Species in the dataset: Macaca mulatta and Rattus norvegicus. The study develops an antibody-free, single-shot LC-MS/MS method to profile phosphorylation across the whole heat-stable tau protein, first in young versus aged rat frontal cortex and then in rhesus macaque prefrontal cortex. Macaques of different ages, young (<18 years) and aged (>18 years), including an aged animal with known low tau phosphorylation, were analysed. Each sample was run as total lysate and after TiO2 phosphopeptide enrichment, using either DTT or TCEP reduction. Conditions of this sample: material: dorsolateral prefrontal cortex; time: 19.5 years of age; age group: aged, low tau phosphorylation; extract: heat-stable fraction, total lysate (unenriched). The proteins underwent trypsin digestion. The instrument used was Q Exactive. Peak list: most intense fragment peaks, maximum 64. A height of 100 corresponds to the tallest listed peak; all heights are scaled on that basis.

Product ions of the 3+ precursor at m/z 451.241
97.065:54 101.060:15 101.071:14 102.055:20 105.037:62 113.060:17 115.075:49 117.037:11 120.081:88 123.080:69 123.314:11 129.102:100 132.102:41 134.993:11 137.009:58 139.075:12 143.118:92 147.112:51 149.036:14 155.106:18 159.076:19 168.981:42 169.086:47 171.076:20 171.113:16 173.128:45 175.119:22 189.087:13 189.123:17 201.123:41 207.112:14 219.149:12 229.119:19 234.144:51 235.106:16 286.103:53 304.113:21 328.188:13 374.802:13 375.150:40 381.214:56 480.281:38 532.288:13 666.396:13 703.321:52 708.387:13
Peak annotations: 147.112 y1+, 234.144 y2+, 381.214 y3+, 480.281 y4+, 708.387 y6+, 171.113 b2+, 129.102 y1-H2O+, 143.118 a2+, 328.188 internal VDI, 375.150 internal TGTD, 120.081 imm(F)
First choice: AVTGTDVDIVFSK
Match confidence: 99%
Modifications: none; Chemical formula: C60H98N14O21; Matched intensity: 37%; Cleavages seen: 6 of 12; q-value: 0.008; Measured neutral mass: 1350.701 Da; Order not shown by the fragments: A1-V2, T3-V7, D8-I9